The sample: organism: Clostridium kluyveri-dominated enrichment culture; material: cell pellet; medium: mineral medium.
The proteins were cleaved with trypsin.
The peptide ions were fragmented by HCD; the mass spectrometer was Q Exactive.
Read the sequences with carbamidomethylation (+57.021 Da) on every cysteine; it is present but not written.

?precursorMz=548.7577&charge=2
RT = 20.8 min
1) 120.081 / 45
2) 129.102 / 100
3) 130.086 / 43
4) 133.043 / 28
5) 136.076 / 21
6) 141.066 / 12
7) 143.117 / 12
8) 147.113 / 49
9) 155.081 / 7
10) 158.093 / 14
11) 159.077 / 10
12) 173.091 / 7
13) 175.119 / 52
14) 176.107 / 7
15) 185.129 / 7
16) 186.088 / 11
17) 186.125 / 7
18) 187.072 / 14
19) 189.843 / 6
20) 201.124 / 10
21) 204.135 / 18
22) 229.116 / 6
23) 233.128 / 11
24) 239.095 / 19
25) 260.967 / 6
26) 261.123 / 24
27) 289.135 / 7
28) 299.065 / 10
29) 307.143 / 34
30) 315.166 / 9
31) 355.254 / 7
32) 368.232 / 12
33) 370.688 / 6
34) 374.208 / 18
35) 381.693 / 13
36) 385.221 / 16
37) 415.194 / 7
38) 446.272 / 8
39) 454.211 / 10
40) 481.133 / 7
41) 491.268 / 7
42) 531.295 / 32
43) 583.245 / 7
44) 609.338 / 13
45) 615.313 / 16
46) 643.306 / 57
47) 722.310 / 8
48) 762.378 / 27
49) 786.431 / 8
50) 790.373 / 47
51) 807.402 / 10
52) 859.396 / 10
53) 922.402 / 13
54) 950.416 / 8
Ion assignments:
m/z 147.113: y1 +K
m/z 307.143: y2 +C
m/z 454.211: y3 +F
m/z 583.245: y4 +E
m/z 229.116: b2 +LD
m/z 385.221: b3 +R
m/z 643.306: b5 +EE
m/z 790.373: b6 +F
m/z 950.416: b7 +C
m/z 129.102: y1-H2O
m/z 130.086: y1-NH3
m/z 289.135: y2-H2O
m/z 201.124: a2
m/z 615.313: a5
m/z 762.378: a6
m/z 415.194: int(REE)
m/z 120.081: Imm-F
m/z 133.043: Imm-C(cam)
Proposed sequence: LDREEFCK, firm, 99%
Bonds covered: 6 of 7
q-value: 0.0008
Neutral mass: 1095.501 Da